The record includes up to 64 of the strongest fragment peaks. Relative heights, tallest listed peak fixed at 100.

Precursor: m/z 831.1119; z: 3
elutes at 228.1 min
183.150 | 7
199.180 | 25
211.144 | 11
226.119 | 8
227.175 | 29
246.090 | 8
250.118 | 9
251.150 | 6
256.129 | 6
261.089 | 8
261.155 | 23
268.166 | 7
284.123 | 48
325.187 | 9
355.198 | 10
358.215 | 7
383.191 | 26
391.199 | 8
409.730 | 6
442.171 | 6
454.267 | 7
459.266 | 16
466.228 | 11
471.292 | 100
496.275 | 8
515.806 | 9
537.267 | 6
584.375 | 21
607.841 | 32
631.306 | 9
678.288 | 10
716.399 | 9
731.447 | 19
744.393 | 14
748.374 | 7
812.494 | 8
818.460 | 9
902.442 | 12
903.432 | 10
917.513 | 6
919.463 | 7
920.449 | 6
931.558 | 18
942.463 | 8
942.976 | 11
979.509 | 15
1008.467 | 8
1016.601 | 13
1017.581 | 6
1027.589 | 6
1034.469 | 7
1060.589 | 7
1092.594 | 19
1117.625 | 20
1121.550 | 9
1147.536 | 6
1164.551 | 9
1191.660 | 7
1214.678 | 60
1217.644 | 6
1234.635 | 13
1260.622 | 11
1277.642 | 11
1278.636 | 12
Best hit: ILMEFNK[Carbamyl]MNLPGEVTFLPLNK, probability 70% or [Carbamyl]-ILMEFNKMNLPGEVTFLPLNK, probability 30%
The doubt is over which residue is modified.
Neutral mass: 2490.314 Da
What each peak is for the leading candidate:
ion	m/z
internal LP-CO	183.150
a2	199.180
internal LP	211.144
b2	227.175
internal MN	246.090
internal ME	261.089
y2	261.155
internal LPG	268.166
internal PGE	284.123
internal NLP	325.187
b3	358.215
internal PGEV	383.191
y4-NH3	454.267
y4	471.292
y5	584.375
y11^2+	607.841
internal PGEVTF	631.306
y6	731.447
b6	748.374
b7-NH3	902.442
b7	919.463
y8	931.558
y10	1117.625
b9-NH3	1147.536
b9	1164.551
y11	1214.678
b10-NH3	1260.622
b10	1277.642
b10 isotope	1278.636

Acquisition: The sample originates from Homo sapiens. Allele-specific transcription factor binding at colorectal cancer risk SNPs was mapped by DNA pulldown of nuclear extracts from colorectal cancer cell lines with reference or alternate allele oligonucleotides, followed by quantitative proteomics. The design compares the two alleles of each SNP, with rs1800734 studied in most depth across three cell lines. Experimental condition: strain: LoVo. Digest: trypsin. Fragmentation was carried out by HCD.